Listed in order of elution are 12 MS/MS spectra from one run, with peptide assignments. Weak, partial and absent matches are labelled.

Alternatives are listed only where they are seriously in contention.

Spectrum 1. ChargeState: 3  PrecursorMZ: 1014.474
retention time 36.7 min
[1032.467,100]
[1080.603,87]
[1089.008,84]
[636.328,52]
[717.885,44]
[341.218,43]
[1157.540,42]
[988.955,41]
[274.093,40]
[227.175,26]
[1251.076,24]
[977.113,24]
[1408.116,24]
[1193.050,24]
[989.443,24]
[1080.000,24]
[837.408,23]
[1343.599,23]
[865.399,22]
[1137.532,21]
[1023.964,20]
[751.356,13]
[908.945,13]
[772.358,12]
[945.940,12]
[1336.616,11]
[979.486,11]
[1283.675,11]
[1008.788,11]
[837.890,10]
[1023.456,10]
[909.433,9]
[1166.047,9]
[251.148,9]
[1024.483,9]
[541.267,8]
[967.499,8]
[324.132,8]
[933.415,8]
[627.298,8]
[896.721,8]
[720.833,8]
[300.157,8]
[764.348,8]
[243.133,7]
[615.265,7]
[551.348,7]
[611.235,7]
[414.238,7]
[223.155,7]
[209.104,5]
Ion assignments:
mz,ion
636.328,y6
751.356,y7 +D
541.267,y10(2+) +SSR
720.833,y14(2+)
764.348,y15(2+) +S
837.890,y16(2+) +F
988.955,y19(2+) +SSQ
1032.467,y20(2+) +S
1089.008,y21(2+) +L
1157.540,y22(2+) +H
1193.050,y23(2+) +A
1343.599,y26(2+) +GED
1408.116,y27(2+) +E
227.175,b2 +LL
865.399,b8
1024.483,b20(2+)
1336.616,y13-NH3
1023.456,y20-H2O(2+)
1023.964,y20-NH3(2+)
1080.000,y21-H2O(2+)
1137.532,b22-NH3(2+)
837.408,a8
1008.788,prec-NH3(3+)
209.104,AH internal
223.155,HL-CO internal
243.133,LE internal
251.148,HL internal
300.157,LEG internal
324.132,DAH internal
Rank 1: LLEGEDAHLSSSQFSSGSQSSRDVTSSSR
Certainty: 99%
Lower-ranked matches: -
Molecular formula: C122H197N39O52; Calculated monoisotopic mass: 3040.3970 Da; Backbone bonds with an ion: 14 of 28; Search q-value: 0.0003; From protein: Keratin, type I cytoskeletal 14 (KRT14, P02533)

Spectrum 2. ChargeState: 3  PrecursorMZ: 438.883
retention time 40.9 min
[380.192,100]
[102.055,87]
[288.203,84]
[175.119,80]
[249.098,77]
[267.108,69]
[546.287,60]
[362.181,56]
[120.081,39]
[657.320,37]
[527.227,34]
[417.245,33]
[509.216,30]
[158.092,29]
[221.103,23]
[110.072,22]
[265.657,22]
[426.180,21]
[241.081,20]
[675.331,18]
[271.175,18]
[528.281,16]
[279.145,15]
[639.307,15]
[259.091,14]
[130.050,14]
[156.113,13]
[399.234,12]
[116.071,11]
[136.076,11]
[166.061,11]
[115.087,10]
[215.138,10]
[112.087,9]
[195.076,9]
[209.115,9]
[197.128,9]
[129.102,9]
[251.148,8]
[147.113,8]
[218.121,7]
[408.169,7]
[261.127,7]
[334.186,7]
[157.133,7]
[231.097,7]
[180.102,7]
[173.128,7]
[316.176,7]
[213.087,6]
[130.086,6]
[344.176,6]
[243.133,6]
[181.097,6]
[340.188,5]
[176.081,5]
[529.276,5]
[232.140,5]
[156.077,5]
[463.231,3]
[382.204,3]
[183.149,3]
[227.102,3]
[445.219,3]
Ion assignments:
mz,ion
175.119,y1 +R
288.203,y2 +L
417.245,y3 +E
546.287,y4 +E
675.331,y5 +E
267.108,b2 +EH
380.192,b3 +L
527.227,b4 +M[Oxidation]
158.092,y1-NH3
271.175,y2-NH3
399.234,y3-H2O
528.281,y4-H2O
657.320,y5-H2O
249.098,b2-H2O
362.181,b3-H2O
463.231,b4-CH4SO
509.216,b4-H2O
102.055,a1
215.138,LE-CO internal
231.097,EE-CO internal
241.081,EE-H2O internal
243.133,LE internal
251.148,HL internal
259.091,EE internal
261.127,LM[Oxidation] internal
110.072,Imm-H
112.087,Imm-R-NH3
Rank 1: EHLM[Oxidation]LEEELR
Certainty: 99%
Lower-ranked matches: -
Molecular formula: C55H91N15O20S; Calculated monoisotopic mass: 1313.6286 Da; Backbone bonds with an ion: 8 of 9; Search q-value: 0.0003; From protein: Desmoplakin (DSP, P15924)

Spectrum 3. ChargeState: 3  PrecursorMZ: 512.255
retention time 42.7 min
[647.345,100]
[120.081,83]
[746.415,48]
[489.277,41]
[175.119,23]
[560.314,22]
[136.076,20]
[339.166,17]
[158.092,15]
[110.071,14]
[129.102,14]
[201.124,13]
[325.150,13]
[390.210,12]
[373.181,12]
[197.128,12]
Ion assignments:
mz,ion
175.119,y1 +R
390.210,y3 +QS
489.277,y4 +V
560.314,y5 +A
647.345,y6 +S
746.415,y7 +V
158.092,y1-NH3
373.181,y3-NH3
201.124,TV internal
Rank 1: MDSPSATVVSAVQSR
Certainty: 90%
Lower-ranked matches: -
Molecular formula: C62H107N19O24S; Calculated monoisotopic mass: 1533.7457 Da; Backbone bonds with an ion: 6 of 14; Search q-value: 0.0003; From protein: Keratin, type II cytoskeletal 80 (KRT80, Q6KB66)

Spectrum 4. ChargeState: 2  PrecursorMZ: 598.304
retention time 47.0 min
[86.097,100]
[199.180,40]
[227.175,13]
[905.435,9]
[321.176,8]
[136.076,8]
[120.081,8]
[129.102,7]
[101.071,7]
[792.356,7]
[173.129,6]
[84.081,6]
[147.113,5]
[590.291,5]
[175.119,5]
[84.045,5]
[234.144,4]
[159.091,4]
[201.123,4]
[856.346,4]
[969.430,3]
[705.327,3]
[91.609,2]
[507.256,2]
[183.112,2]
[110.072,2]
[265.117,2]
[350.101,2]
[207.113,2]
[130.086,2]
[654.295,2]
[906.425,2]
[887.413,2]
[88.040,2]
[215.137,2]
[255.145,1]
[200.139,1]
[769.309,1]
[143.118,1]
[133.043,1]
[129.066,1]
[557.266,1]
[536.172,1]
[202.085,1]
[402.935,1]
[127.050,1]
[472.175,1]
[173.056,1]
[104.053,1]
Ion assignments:
mz,ion
147.113,y1 +K
234.144,y2 +S
321.176,y3 +S
507.256,y4 +W
654.295,y5 +M[Oxidation]
769.309,y6 +D
856.346,y7 +S
969.430,y8 +L
227.175,b2 +LL
129.102,y1-H2O
130.086,y1-NH3
590.291,y5-CH4SO
792.356,y7-CH4SO
905.435,y8-CH4SO
199.180,a2
173.129,LS-CO internal
183.112,LS-H2O internal
201.123,LS internal
350.101,SDM[Oxidation] internal
84.081,Imm-K-NH3
86.097,Imm-L/I
88.040,Imm-D
104.053,Imm-M
159.091,Imm-W
Rank 1: LLLSDM[Oxidation]WSSK
Certainty: 99%
Lower-ranked matches: -
Molecular formula: C53H86N12O17S; Calculated monoisotopic mass: 1194.5955 Da; Backbone bonds with an ion: 8 of 9; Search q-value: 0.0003; From protein: Plakophilin-1 (PKP1, Q13835)

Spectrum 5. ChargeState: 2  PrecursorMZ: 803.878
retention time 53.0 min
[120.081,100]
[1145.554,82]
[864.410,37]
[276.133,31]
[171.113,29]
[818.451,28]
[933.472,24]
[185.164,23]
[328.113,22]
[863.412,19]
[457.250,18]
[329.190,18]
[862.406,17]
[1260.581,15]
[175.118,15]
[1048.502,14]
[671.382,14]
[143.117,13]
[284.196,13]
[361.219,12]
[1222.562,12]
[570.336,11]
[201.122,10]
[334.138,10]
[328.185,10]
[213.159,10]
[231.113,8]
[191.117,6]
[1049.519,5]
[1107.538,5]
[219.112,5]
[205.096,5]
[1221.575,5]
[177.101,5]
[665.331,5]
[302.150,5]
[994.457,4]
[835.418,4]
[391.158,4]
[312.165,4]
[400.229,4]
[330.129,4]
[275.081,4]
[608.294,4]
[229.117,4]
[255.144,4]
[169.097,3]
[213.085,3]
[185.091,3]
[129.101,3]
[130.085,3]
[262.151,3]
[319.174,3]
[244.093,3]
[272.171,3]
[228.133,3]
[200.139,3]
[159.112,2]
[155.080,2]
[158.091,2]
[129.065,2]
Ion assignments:
mz,ion
175.118,y1 +R
272.171,y2 +P
329.190,y3 +G
400.229,y4 +A
457.250,y5 +G
570.336,y6 +L
671.382,y7 +T
818.451,y8 +F
933.472,y9 +D
1048.502,y10 +D
1145.554,y11 +P
1260.581,y12 +D
129.065,b2 +AG
276.133,b3 +F
158.091,y1-NH3
255.144,y2-NH3
312.165,y3-NH3
143.117,LG-CO internal
155.080,GP internal
171.113,LG internal
177.101,GF-CO internal
185.091,DP-CO internal
191.117,FA-CO internal
205.096,GF internal
213.085,DP internal
219.112,FA internal
328.113,DPD internal
334.138,FAD internal
391.158,GFAD internal
120.081,Imm-F
Rank 1: AGFADPDDFTLGAGPR
Certainty: 99%
Lower-ranked matches: -
Molecular formula: C71H103N19O24; Calculated monoisotopic mass: 1605.7423 Da; Backbone bonds with an ion: 14 of 15; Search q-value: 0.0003; From protein: Protein FAM83H (FAM83H, Q6ZRV2)

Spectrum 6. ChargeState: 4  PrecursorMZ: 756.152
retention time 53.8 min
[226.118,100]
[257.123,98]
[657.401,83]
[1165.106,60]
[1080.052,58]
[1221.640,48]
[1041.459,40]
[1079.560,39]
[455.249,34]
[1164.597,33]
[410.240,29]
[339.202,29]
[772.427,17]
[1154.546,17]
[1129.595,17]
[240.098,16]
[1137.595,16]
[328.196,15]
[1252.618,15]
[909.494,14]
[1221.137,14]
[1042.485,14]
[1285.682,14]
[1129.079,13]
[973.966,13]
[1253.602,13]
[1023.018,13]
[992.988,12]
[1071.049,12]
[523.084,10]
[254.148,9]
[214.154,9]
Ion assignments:
mz,ion
657.401,y6
772.427,y7 +D
909.494,y8 +H
455.249,y8(2+)
1137.595,y10 +EV
1252.618,y11 +D
1023.018,y18(2+)
1079.560,y19(2+) +L
1129.079,y20(2+) +V
1164.597,y21(2+) +A
1221.137,y22(2+) +I
257.123,b3 +AQG
1071.049,y19-NH3(2+)
240.098,b3-NH3
226.118,PQ internal
254.148,GVP internal
339.202,PQI internal
410.240,PQIA internal
1165.106,y21(2+) iso1
Rank 1: AQGVPQIAVLVTHRPSDDEVHDAALNLR
Certainty: 90%
Lower-ranked matches: -
Molecular formula: C130H213N41O42; Calculated monoisotopic mass: 3020.5792 Da; Backbone bonds with an ion: 11 of 27; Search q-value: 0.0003; From protein: Collagen alpha-5(VI) chain (COL6A5, A8TX70)

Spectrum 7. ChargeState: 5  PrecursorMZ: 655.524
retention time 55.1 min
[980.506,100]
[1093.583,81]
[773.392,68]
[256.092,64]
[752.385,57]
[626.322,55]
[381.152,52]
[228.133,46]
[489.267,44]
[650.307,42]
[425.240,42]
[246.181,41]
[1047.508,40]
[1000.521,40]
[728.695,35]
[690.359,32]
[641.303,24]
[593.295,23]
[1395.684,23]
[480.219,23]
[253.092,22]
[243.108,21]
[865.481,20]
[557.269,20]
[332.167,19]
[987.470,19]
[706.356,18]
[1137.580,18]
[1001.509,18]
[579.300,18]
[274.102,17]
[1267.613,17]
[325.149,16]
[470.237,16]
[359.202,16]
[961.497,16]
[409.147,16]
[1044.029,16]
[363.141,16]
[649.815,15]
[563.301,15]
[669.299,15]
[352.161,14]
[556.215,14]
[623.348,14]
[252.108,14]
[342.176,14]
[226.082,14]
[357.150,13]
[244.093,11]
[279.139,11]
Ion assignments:
mz,ion
246.181,y2 +VK
489.267,y4 +NE
626.322,y5 +H
773.392,y6 +F
1000.521,y8 +NI
1137.580,y9 +H
1395.684,y11 +EE
987.470,y16(2+)
1044.029,y17(2+) +L
728.695,y18(3+) +P
228.133,b2 +LN
342.176,b3 +N
470.237,b4 +Q
557.269,b5 +S
325.149,b3-NH3
256.092,GTD-H2O internal
274.102,GTD internal
352.161,VDH internal
357.150,NNQ internal
381.152,DHQ internal
425.240,PLVD internal
480.219,VDHQ internal
690.359,PLVDHQ internal
Rank 1: LNNQSFGTDLPLVDHQVEEHNIFHNEVK
Certainty: 99%
Lower-ranked matches: -
Molecular formula: C144H217N41O47; Calculated monoisotopic mass: 3272.5851 Da; Backbone bonds with an ion: 14 of 27; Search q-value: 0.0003; From protein: Periplakin (PPL, O60437)
Looks chimeric with: M[Oxidation]ALDIEIATYR (2+, m/z 656.33): b3 332.167, y5 623.348, y7 865.481, y8 980.506, y9 1093.583

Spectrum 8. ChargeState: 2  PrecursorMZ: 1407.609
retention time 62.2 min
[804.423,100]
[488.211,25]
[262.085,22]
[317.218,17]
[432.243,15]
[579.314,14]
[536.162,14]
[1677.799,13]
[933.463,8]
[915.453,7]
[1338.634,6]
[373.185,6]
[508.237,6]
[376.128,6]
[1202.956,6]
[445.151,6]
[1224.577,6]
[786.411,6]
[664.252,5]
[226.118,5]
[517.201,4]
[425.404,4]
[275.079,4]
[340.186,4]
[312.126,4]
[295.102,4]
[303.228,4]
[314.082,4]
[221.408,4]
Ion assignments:
mz,ion
317.218,y3 +GLK
432.243,y4 +D
579.314,y5 +F
804.423,y8 +PGA
933.463,y9 +E
1224.577,y12 +SGF
1338.634,y13 +N
1677.799,y16 +PLE
262.085,b2 +NM[Oxidation]
376.128,b3 +N
536.162,b4 +C[Carbamidomethyl]
786.411,y8-H2O
915.453,y9-H2O
226.118,PGA internal
275.079,NC[Carbamidomethyl] internal
340.186,PLE internal
373.185,PGAF internal
488.211,PGAFD internal
Rank 1: NM[Oxidation]NC[Carbamidomethyl]IEMGGNPLENSGFEPGAFDGLK
Certainty: 90%
Lower-ranked matches: -
Molecular formula: C118H180N32O42S3; Calculated monoisotopic mass: 2813.2095 Da; Backbone bonds with an ion: 11 of 25; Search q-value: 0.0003; From protein: Biglycan (BGN, P21810)

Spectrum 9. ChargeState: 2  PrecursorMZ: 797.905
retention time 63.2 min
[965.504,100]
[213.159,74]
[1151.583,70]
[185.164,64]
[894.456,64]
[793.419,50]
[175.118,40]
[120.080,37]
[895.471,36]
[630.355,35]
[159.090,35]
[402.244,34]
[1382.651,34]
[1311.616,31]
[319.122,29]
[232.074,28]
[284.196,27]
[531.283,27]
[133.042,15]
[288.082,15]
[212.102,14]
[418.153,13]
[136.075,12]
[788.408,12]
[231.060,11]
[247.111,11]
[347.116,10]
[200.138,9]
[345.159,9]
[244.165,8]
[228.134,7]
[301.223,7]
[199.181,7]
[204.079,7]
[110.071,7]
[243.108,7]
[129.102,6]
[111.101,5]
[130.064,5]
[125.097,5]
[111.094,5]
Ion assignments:
mz,ion
175.118,y1 +R
402.244,y3 +NL
531.283,y4 +E
630.355,y5 +V
793.419,y6 +Y
894.456,y7 +T
965.504,y8 +A
1151.583,y9 +W
1311.616,y10 +C[Carbamidomethyl]
1382.651,y11 +A
213.159,b2 +VL
284.196,b3 +A
185.164,a2
200.138,NL-CO internal
204.079,AC[Carbamidomethyl]-CO internal
228.134,NL internal
232.074,AC[Carbamidomethyl] internal
319.122,C[Carbamidomethyl]W-CO internal
345.159,LAC[Carbamidomethyl] internal
347.116,C[Carbamidomethyl]W internal
418.153,AC[Carbamidomethyl]W internal
133.042,Imm-C(cam)
136.075,Imm-Y
159.090,Imm-W
Rank 1: VLAC[Carbamidomethyl]WATYVENLR
Certainty: 99%
Lower-ranked matches: -
Molecular formula: C72H111N19O20S; Calculated monoisotopic mass: 1593.7973 Da; Backbone bonds with an ion: 10 of 12; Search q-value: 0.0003; From protein: Nesprin-2 (SYNE2, Q8WXH0)

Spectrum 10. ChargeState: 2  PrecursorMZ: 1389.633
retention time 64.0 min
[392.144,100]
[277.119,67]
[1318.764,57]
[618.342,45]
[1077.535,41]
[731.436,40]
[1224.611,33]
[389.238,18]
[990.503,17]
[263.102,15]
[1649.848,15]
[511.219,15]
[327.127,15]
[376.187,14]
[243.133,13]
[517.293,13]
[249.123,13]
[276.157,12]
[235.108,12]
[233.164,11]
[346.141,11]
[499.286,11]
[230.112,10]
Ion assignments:
mz,ion
276.157,y2 +EK
389.238,y3 +L
517.293,y4 +Q
618.342,y5 +T
731.436,y6 +I
990.503,y9 +GSD
1077.535,y10 +S
1224.611,y11 +F
277.119,b2 +FE
392.144,b3 +D
499.286,y4-H2O
249.123,a2
230.112,TQ internal
235.108,FS internal
243.133,LE internal
263.102,DF internal
376.187,DFL internal
Rank 1: FEDFLEDSQESQVFSGSDITQLEK
Certainty: 90%
Lower-ranked matches: -
Molecular formula: C121H180N28O47; Calculated monoisotopic mass: 2777.2556 Da; Backbone bonds with an ion: 10 of 23; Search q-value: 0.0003; From protein: Dystonin (DST, Q03001)

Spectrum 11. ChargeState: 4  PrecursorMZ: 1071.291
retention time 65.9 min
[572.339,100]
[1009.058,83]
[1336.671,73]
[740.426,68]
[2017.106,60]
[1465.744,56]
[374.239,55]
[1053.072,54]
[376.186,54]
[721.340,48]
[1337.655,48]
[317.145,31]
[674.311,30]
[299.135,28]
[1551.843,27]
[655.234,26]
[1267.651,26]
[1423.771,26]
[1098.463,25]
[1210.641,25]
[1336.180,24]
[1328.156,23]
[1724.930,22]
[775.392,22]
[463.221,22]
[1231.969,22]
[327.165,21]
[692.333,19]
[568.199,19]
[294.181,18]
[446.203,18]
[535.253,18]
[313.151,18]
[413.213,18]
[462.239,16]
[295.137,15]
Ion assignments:
mz,ion
374.239,y3 +NLK
572.339,y5 +PT
740.426,y7 +PA
1423.771,y13
1551.843,y14 +Q
2017.106,y19
1009.058,y19(2+)
1267.651,y24(2+)
1336.180,y25(2+) +H
376.186,b3 +DLF
463.221,b4 +S
692.333,b6 +QT
674.311,b6-H2O
1336.671,b12-H2O
1337.655,b12-NH3
294.181,PPV internal
299.135,SQT-H2O internal
313.151,PTN internal
317.145,SQT internal
Rank 1: DLFSQTLYTVSVSAVHDEGESPPVTAQETTRPVPAPTNLK
Certainty: 90%
Lower-ranked matches: -
Molecular formula: C188H297N49O65; Calculated monoisotopic mass: 4281.1441 Da; Backbone bonds with an ion: 11 of 39; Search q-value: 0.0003; From protein: Collagen alpha-1(XII) chain (COL12A1, Q99715)

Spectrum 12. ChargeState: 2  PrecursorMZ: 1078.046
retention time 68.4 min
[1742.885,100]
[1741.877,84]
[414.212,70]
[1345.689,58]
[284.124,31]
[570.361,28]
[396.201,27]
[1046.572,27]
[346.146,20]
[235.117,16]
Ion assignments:
mz,ion
1046.572,y8
1345.689,y11 +PSD
1741.877,y15
414.212,b3 +YLH
396.201,b3-H2O
235.117,HP internal
284.124,PEG internal
1742.885,y15 iso1
Rank 1: YLHPEGLPSDYTISFLFR
Certainty: 60%
Lower-ranked matches: -

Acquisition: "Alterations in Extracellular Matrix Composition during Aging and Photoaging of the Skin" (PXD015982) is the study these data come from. The sample derives from Homo sapiens. Cryo-milled skin was extracted step-wise into a cellular fraction (NaCl/CHAPS), a soluble ECM fraction (chaotrope) and an insoluble ECM fraction (CNBr digest). Each fraction was digested by FASP with trypsin and analysed by nanoLC C18 120-min gradient on an LTQ Orbitrap Velos with top-20 CID. Digestion enzyme: trypsin. These spectra were measured on LTQ Orbitrap Velos.